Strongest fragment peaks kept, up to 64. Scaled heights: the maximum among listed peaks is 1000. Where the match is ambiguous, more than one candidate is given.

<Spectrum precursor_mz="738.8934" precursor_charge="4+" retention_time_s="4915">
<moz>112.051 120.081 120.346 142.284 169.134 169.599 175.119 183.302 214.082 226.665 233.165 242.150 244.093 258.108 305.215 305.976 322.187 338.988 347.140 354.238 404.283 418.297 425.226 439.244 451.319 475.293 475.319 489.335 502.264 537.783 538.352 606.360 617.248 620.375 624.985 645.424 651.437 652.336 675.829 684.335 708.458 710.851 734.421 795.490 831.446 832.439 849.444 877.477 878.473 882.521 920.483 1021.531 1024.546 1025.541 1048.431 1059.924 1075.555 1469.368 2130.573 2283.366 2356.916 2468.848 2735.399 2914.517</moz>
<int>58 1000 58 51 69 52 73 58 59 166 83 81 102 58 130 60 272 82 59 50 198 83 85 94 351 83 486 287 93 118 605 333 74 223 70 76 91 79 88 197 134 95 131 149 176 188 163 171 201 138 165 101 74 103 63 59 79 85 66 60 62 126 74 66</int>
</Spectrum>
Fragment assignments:
451.32 → y1 +K[TMTpro]
538.35 → y2 +S
651.44 → y3 +L
708.46 → y4 +G
795.49 → y5 +S
882.52 → y6 +S
404.28 → b1 +[TMTpro]-V
475.32 → b2 +A
606.36 → b3 +M
734.42 → b4 +Q
849.44 → b5 +D
920.48 → b6 +A
1021.53 → b7 +T
242.15 → int LQ
244.09 → int QD
347.14 → int AQM[Oxidation]
120.08 → immonium F
305.22 → whole tag
Top hit: [TMTpro]-VAMQDATAQM[Oxidation]AMLQFISSGLSK[TMTpro] 95%
Modifications: a TMTpro tag on the N-terminus, oxidation on M10 and a TMTpro tag on K22
Molecular formula: C115[13C]14H216N28[15N]4O39S3
Mass error: +1.0 ppm
Bonds covered: 13 of 21
Neutral mass: 2951.544 Da

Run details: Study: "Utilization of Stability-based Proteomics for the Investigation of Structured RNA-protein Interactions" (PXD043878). The sample is from Homo sapiens. Conditions of this sample: strain: LNCaP; material: nuclear lysate. The protease here was trypsin. Acquired on Orbitrap Exploris 480 with HCD.